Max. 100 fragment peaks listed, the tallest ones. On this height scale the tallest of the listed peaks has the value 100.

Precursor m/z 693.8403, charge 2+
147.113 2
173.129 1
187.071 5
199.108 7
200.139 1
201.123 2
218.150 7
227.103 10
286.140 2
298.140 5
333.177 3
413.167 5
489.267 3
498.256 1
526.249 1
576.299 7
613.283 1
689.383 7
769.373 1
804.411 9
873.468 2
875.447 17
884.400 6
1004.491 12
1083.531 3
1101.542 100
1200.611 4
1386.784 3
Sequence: ADVPEADLSGVDAK - 0.99
Theoretical neutral mass: 1385.6674 Da
Error: -1.0 ppm
Bonds covered: 11 of 13
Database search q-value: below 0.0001
Organism: Mus musculus
Measured neutral mass: 1385.666 Da
Residues whose order the peaks leave open: A1-D2, G10-V11
Ion assignments: {"147.113": "y1", "187.071": "b2", "199.108": "internal PE-CO", "200.139": "y2-H2O", "201.123": "y2-NH3", "218.150": "y2", "227.103": "internal PE", "286.140": "b3", "298.140": "internal PEA", "333.177": "y3", "413.167": "internal PEAD", "489.267": "y5", "526.249": "internal PEADL", "576.299": "y6", "613.283": "internal PEADLS", "689.383": "y7", "804.411": "y8", "875.447": "y9", "1004.491": "y10", "1083.531": "y11-H2O", "1101.542": "y11", "1200.611": "y12"}

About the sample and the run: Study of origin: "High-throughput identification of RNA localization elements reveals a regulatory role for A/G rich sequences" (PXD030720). Species sampled: Mus musculus. The sample: material: RNA pull-down eluate from differentiated neuronal cell lysate; extract: desthiobiotinylated RNA affinity purification. Proteolysis was carried out with trypsin. Measured on Q Exactive HF. The software merged each recognised isotope cluster into one peak at charge 1.